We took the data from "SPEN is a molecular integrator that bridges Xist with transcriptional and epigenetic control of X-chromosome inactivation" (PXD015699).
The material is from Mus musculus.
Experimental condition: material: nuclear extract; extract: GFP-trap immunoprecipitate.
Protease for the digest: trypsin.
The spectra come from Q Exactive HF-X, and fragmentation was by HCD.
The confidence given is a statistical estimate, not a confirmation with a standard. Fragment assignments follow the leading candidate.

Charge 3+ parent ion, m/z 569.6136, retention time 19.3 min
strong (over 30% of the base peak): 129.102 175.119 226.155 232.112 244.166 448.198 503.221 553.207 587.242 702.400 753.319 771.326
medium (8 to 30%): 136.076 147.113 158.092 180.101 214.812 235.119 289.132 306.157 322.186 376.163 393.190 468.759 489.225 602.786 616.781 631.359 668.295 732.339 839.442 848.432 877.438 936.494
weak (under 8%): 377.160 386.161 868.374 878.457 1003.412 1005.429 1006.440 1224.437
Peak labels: 147.113 [y1+], 244.166 [y2+], 631.359 [y6+], 702.400 [y7+], 839.442 [y8+], 936.494 [y9+], 468.759 [y9++], 587.242 [b5+], 771.326 [b7+], 386.161 [b7++], 868.374 [b8+], 1005.429 [b9+], 503.221 [b9++], 616.781 [b12++], 668.295 [b13++], 732.339 [b14++], 129.102 [y1-H2O+], 226.155 [y2-H2O+], 753.319 [b7-H2O+], 377.160 [b7-H2O++], 232.112 [int CK], 235.119 [int PH], 306.157 [int PHA], 393.190 [int SPHA], 1006.440 [b9+ iso1]
Putative peptide: RDEGEPSPHAGVCKPK, high
Calculated mass: 1705.8206 Da
Precursor mass error: -1.0 ppm
Explained intensity: 65%
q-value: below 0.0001
Protein: Nuclear receptor corepressor 1 (Ncor1, Q60974)
Location: 2323-2338